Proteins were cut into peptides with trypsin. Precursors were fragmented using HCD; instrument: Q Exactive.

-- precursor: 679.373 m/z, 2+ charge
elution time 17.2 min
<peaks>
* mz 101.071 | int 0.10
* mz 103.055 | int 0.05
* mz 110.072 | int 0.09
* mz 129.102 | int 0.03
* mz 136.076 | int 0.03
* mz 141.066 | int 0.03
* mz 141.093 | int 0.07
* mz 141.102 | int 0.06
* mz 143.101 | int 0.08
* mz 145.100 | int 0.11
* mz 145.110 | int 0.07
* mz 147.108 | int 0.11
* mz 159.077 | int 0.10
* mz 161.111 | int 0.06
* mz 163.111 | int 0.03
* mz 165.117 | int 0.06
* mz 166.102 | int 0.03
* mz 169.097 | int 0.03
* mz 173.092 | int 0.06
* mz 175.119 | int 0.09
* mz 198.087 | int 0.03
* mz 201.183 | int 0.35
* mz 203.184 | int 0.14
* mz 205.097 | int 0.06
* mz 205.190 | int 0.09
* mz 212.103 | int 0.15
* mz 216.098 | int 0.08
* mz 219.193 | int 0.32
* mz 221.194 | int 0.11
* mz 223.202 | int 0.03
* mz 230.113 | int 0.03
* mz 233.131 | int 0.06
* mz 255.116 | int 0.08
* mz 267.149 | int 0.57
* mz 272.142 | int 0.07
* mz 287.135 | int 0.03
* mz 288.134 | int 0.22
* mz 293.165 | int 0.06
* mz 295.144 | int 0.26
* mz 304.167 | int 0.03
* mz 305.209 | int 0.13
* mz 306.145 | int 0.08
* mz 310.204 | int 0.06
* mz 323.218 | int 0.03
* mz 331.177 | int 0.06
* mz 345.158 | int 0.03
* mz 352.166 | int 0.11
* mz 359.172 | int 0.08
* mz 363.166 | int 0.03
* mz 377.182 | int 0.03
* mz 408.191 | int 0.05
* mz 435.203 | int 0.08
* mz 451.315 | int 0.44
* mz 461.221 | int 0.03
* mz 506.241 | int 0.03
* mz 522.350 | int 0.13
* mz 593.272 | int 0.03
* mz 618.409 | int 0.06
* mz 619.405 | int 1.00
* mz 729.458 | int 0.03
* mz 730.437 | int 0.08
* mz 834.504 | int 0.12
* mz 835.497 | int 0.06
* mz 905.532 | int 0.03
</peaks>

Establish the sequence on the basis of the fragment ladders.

Charge 2+ and m/z 679.373 put the neutral mass of the precursor at 1356.731 Da.

y ions: C-terminus first, starting mass water plus a proton (19.018):
y1 451.315: +432.297 = K(+304.21)
y2 522.350: +71.035 = A
y3 619.405: +97.055 = P
y5 834.504: +215.099 = a gap that fits N + T, or Q + S (order open)
y6 905.532: +71.028 = A
From the end of the y ladder to the whole peptide (MH+): 452.21 = a gap of unknown composition

b-ion series, N-terminus onward, starting at 1.007 (a proton):
b2 295.144: +294.137 = a mass that would fit F + F
b3 352.166: +57.022 = G

The complement of y 905.532 lies 101.05 from b 352.166: T

These steps get as far as [294.137]GTA[215.099]PAK[+304.2054], leaving the gaps open.

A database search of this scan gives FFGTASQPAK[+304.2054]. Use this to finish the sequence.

294.137: FF, 294.137 by calculation
215.099: SQ, 215.091 by calculation
Its calculated mass is 1356.734 Da, and the precursor gives 1356.731.

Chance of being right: 0.99
Annotated peaks: 619.405 [y3]; 267.149 [a2]; 451.315 [y1]; 295.144 [b2]; 288.134 [FGT-H2O internal]; 212.103 [GTA-H2O internal]; 305.209 [whole tag]; 522.350 [y2]; 834.504 [y5]; 352.166 [b3]; 101.071 [Q immonium]; 159.077 [GT internal]; 730.437 [y4-NH3]; 216.098 [SQ internal]; 435.203 [b4-H2O]; 306.145 [FGT internal]; 141.102 [PA-CO internal]; 205.097 [FG internal]; 173.092 [TA internal]; 230.113 [GTA internal]; 377.182 [FGTA internal]; 141.066 [GT-H2O internal]; 506.241 [b5-H2O]; 905.532 [y6]; 593.272 [b6-H2O]; 198.087 [SQ-H2O internal]; 729.458 [y4-H2O]; 169.097 [PA internal]; 287.135 [ASQ internal]